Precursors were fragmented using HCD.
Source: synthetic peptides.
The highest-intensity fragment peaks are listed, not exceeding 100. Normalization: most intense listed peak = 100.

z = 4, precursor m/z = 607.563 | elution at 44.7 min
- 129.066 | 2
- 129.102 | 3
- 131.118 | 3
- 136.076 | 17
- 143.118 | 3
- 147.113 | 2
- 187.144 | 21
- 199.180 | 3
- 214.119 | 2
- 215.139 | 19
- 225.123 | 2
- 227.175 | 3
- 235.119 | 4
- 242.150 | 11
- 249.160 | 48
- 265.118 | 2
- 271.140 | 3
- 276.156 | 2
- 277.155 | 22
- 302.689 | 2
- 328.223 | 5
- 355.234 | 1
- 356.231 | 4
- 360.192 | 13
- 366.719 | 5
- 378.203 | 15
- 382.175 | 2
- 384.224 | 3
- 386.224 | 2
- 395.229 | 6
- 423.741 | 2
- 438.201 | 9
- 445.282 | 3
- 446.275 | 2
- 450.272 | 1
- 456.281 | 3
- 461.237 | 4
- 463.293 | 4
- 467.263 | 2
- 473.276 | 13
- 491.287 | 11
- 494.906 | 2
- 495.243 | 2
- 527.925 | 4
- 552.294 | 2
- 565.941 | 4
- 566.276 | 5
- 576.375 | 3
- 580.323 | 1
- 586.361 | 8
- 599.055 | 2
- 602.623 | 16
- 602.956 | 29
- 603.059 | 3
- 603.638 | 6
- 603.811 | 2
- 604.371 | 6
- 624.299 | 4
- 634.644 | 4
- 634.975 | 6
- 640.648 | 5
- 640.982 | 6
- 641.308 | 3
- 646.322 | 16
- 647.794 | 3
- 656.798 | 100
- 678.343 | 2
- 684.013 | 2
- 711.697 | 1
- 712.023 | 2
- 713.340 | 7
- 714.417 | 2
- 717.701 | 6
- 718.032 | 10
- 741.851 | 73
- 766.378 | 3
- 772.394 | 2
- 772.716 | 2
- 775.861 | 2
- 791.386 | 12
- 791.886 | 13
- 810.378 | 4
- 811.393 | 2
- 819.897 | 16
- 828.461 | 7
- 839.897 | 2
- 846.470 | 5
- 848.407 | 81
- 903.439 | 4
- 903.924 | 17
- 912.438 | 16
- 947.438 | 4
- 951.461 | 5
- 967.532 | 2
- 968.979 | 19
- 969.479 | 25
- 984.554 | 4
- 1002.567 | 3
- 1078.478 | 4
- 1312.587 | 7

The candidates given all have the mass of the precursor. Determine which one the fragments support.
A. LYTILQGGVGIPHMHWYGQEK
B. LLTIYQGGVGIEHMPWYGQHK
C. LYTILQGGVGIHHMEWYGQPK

Answer: A
Compare the matched b and y ions: 30 for A, 18 for B and 23 for C.

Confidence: 0.99
Marked peaks: 656.798 = y10++ | 848.407 = y15++ | 741.851 = y12++ | 249.160 = a2+ | 969.479 = y17++ iso1 | 277.155 = b2+ | 187.144 = internal TI-CO | 968.979 = y17++ | 215.139 = internal TI | 136.076 = Imm-Y | 903.924 = y16-NH3++ | 819.897 = y14++ | 646.322 = y17+++ | 912.438 = y16++ | 378.203 = b3+ | 473.276 = b4-H2O+ | 791.886 = y13++ iso1 | 360.192 = b3-H2O+ | 791.386 = y13++ | 242.150 = internal LQ | 491.287 = b4+ | 718.032 = b19+++ | 438.201 = y10+++ | 586.361 = b5-H2O+ | 1312.587 = y10+ | 828.461 = b8-H2O+ | 713.340 = y11++ | 717.701 = y19+++ | 604.371 = b5+ | 566.276 = y15+++ iso1 | 846.470 = b8+ | 328.223 = internal TIL | 984.554 = b10-H2O+ | 947.438 = y7+ | 565.941 = y15+++ | 527.925 = y13+++ | 624.299 = y5+ | 461.237 = y4+ | 463.293 = a4+ | 235.119 = internal PH | 810.378 = y6+ | 1078.478 = y8+ | 903.439 = y16-H2O++ | 199.180 = internal IL-CO | 227.175 = internal IL | 647.794 = y10-H2O++ | 271.140 = internal GGVG | 603.059 = prec-H2O++++ | 1002.567 = b10+ | 576.375 = a5+ | 129.102 = y1-H2O+ | 456.281 = internal TILQ | 495.243 = y12+++ iso1 | 265.118 = internal YT | 494.906 = y12+++ | 839.897 = y15-NH3++ | 684.013 = y18+++ | 214.119 = internal GGV | 714.417 = b6-H2O+ | 147.113 = y1+ | 276.156 = y2+ | 355.234 = internal ILQ